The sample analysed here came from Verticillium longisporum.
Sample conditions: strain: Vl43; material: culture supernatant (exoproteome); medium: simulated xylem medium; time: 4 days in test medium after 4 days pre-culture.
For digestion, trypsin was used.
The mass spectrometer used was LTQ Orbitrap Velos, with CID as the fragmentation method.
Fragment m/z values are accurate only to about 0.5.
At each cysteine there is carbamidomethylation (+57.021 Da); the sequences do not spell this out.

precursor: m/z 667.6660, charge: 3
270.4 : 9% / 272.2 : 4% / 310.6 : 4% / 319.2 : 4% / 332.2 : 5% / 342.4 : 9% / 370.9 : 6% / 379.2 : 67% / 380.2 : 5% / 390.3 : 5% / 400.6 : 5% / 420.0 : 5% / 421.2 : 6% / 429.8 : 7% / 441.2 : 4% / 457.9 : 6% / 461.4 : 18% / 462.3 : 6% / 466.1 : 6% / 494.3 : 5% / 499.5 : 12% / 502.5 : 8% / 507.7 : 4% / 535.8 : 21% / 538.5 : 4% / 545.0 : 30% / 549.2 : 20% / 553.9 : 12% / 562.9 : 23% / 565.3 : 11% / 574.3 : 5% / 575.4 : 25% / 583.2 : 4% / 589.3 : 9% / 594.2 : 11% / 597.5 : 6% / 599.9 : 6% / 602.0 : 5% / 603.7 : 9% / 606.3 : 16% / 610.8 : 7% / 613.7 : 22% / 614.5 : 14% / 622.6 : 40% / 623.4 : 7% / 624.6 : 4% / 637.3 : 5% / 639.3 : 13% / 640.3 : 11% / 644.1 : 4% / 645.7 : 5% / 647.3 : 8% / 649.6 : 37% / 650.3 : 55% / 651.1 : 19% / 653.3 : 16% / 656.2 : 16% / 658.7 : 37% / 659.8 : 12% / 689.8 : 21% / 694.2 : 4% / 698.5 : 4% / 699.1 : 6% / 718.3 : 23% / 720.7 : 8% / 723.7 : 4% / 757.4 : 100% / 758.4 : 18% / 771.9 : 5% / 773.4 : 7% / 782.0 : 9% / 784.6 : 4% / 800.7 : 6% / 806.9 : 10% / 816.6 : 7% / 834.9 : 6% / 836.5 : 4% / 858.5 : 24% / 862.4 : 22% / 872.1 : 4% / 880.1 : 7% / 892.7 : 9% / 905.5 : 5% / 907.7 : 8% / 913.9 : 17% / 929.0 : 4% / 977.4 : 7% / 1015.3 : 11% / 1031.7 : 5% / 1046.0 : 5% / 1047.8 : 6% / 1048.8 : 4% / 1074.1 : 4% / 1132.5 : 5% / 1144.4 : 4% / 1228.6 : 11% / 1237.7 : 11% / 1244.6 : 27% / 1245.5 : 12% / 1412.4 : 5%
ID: LFCQGPPLTETPAQASQR
Probability correct: 0.99
Formula: C86H137N25O28S
Error: -1.2 ppm
Bond coverage: 12 of 17
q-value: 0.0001
Stretches of unproven order: L1-C3, P7-L8, P12-A13, S16-Q17
Fragment annotation:
mz,ion
390.3,y3
461.4,y4
589.3,y5
757.4,y7
379.2,y7^2+
858.5,y8
494.3,y9^2+
545.0,y10^2+
650.3,y12^2+
421.2,b3
549.2,b4
606.3,b5
1244.6,b11
622.6,b11^2+
913.9,b17^2+
535.8,y10-H2O^2+
782.0,y15-H2O^2+
462.3,y4 iso1
758.4,y7 iso1
1245.5,b11 iso1